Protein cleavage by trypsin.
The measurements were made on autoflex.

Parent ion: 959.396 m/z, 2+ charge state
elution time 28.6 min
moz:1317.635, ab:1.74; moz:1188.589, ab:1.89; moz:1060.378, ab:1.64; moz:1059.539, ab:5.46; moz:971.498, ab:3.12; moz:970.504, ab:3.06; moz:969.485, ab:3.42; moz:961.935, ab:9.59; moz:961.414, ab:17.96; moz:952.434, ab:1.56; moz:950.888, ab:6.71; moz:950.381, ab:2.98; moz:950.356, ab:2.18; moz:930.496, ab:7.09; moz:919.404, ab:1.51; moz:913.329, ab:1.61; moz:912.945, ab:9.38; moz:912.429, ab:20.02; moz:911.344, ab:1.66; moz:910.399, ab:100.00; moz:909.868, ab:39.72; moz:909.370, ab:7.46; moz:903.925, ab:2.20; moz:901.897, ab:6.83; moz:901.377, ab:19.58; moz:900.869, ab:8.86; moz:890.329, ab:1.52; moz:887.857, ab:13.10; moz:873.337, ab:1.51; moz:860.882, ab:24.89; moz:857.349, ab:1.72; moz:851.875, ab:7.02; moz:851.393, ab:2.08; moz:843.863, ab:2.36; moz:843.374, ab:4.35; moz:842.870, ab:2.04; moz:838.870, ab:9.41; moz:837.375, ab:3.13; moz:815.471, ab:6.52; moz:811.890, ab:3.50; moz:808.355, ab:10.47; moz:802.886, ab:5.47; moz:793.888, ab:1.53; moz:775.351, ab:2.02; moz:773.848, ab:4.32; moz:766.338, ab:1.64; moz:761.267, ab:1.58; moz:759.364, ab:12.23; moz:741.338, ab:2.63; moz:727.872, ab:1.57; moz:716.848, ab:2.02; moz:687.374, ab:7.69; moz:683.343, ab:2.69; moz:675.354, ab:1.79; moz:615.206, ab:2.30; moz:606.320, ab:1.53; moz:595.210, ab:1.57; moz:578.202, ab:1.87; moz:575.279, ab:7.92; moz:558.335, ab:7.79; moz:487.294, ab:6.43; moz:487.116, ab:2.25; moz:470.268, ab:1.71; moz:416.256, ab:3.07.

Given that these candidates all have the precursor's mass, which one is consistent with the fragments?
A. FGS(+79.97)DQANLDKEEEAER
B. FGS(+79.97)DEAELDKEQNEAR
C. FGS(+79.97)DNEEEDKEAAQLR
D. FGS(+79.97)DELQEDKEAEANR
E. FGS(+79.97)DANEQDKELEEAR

Best fit: C
Counting the matched b and y ions gives 4 for A, 3 for B, 12 for C, 3 for D and 3 for E.

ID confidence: 0.99
Peak identities: 416.256 (y3), 470.268 (y4-NH3), 487.116 (b4), 487.294 (y4), 558.335 (y5), 687.374 (y6), 761.267 (b7-H3PO4), 773.848 (y13^2), 808.355 (y14-H3PO4^2), 815.471 (y7), 857.349 (y14^2), 910.399 (precursor-H3PO4^2), 930.496 (y8), 950.381 (precursor-H2O^2), 950.888 (precursor-NH3^2), 1059.539 (y9), 1188.589 (y10), 1317.635 (y11)